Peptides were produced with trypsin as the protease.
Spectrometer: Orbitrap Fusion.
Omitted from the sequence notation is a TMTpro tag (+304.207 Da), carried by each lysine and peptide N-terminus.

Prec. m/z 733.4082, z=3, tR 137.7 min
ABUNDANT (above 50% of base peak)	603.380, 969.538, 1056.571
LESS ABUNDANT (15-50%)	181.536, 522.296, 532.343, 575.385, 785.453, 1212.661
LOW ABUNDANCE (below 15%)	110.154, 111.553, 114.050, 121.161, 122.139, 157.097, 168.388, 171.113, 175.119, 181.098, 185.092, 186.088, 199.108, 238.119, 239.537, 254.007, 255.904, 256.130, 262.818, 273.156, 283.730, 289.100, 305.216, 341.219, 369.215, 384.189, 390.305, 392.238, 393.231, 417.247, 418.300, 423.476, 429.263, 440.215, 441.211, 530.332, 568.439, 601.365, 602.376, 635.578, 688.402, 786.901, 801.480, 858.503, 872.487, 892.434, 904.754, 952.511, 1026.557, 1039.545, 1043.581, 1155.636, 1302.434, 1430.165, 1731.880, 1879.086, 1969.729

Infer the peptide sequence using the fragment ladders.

Precursor (3+) at m/z 733.4082: neutral mass 2197.203 Da.

y ladder (C-terminus first), start = water + proton (19.018):
y1 175.119: +156.101 = R
y3 417.247: +242.128 = perhaps E + L/I (order unknown)
y4 530.332: +113.085 = L/I
y5 601.365: +71.033 = A
y6 688.402: +87.037 = S
y7 785.453: +97.051 = P
y8 872.487: +87.034 = S
y9 969.538: +97.051 = P
y10 1056.571: +87.033 = S
y11 1155.636: +99.065 = V
y12 1212.661: +57.025 = G
Spacing between the final y ion and MH+: 985.55 = unidentified residues

We read the b series from the N-terminus, starting from a proton (1.007):
b1 418.300: +417.293 = L/I with the terminal +304.21
b ion 532.343: +114.043 = maybe N, or G + G
b ion 603.380: +71.037 = A
b ion 801.480: +198.100 = perhaps P + T (order unknown)
b ion 858.503: +57.023 = G
b ion 1043.581: +185.078 = perhaps A + N, or G + Q (order unknown)

From b 858.503, y 1212.661 and the neutral mass: 128.05 = Q

That gives L[114.043]A[198.100]GQGVSPSPSAL[242.128]R; these steps do not settle the rest. Leu and Ile weigh the same, so both are written L.

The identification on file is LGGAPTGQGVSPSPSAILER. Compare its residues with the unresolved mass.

114.043 = GG (calculated 114.043)
198.100 = PT (calculated 198.100)
242.128 = LE (calculated 242.127)
Total: 2197.203 Da calculated, 2197.203 Da from the precursor.

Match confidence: secure, 99%
Assigned peaks: 157.097 GV internal; 171.113 PT-CO internal; 175.119 y1; 181.098 PT-H2O internal; 185.092 SP internal; 186.088 GQ internal; 199.108 PT internal; 238.119 PTG-H2O internal; 256.130 PTG internal; 305.216 cleaved tag; 369.215 PSAI internal; 384.189 PTGQ internal; 390.305 a1; 393.231 y7^2+; 417.247 y3; 418.300 b1; 440.215 PSPSA internal; 441.211 PTGQG internal; 530.332 y4; 532.343 b3; 575.385 a4; 601.365 y5; 603.380 b4; 688.402 y6; 785.453 y7; 801.480 b6; 858.503 b7; 872.487 y8; 952.511 y9-NH3; 969.538 y9; 1026.557 b9-NH3; 1039.545 y10-NH3; 1043.581 b9; 1056.571 y10; 1155.636 y11; 1212.661 y12